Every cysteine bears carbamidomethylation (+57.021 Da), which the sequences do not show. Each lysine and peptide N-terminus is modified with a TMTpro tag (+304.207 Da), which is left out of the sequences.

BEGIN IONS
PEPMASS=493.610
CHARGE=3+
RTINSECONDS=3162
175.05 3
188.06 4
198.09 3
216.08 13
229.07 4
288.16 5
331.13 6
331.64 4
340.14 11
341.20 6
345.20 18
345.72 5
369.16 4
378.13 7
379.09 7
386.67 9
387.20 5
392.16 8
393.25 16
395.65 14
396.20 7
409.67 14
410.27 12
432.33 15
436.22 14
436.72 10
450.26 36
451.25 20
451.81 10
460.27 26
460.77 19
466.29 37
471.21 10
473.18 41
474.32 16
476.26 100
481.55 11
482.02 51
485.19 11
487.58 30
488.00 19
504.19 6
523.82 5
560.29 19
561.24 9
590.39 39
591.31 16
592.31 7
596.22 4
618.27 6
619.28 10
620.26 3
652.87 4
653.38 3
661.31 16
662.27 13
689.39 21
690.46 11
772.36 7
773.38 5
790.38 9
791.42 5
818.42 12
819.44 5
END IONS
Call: DGIVETSGQLR 0.65 or DGLVETSGQLR 0.30
Neutral mass: 1477.808 Da
Matched peaks for the first candidate: 175.05 (y1), 288.16 (y2), 331.13 (y6^2), 392.16 (a1), 395.65 (y7^2), 409.67 (b5^2), 460.27 (b6^2), 473.18 (y4), 474.32 (y4 iso1), 487.58 (precursor-H2O^3), 560.29 (y5), 561.24 (y5 iso1), 590.39 (b3), 591.31 (b3 iso1), 652.87 (b10^2), 661.31 (y6), 689.39 (b4), 690.46 (b4 iso1), 772.36 (y7-H2O), 790.38 (y7), 791.42 (y7 iso1), 818.42 (b5), 819.44 (b5 iso1)

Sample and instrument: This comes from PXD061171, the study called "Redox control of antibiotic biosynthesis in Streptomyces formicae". Sample: Streptomyces formicae. Sample conditions: material: whole-cell biomass; medium: SFM agar; time: 5 days growth. Proteins were digested with trypsin. MS/MS on Orbitrap Eclipse, fragmentation by CID. Fragment m/z values are accurate only to about 0.5.